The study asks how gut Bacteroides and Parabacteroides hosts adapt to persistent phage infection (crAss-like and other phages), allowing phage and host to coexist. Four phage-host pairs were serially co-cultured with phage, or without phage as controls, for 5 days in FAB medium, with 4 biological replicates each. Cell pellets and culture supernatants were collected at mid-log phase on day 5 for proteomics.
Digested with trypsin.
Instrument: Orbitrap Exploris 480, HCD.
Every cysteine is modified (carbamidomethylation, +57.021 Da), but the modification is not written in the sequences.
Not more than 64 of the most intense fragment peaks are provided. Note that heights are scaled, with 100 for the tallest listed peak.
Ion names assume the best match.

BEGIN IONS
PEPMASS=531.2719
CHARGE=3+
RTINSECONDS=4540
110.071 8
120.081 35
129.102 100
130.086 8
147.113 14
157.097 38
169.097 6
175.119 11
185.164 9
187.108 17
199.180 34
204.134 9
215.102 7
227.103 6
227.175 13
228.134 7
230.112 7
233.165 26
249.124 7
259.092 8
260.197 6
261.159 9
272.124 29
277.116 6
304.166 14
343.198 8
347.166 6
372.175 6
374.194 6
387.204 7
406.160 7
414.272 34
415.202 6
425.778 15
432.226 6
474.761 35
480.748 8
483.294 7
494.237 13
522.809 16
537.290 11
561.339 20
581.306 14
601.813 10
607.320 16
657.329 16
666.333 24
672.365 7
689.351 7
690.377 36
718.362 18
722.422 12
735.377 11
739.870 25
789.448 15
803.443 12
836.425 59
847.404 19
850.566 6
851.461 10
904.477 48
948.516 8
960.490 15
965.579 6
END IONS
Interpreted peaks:
immonium H 110.071
immonium F 120.081
y1 175.119
a2 233.165
b2 261.159
internal EEI 372.175
internal FEE 406.160
y7-H2O++ 415.202
y8++ 480.748
y9++ 537.290
y5 581.306
y10++ 601.813
y11-H2O++ 657.329
y11++ 666.333
y6 718.362
y12++ 739.870
y7 847.404
y8 960.490
Best hit: IFEEIIEHGYSVR (90%)
Modifications: none; Molecular formula: C73H110N18O22; Matched intensity: 26%; Precursor neutral mass: 1590.794 Da
Probably mixed in: GVDVEFPLGK [z=2] - y1 147.113, b2 157.097, y2 204.134, b3 272.124, y4 414.272, y5 561.339, y6 690.377, y7 789.448, y8 904.477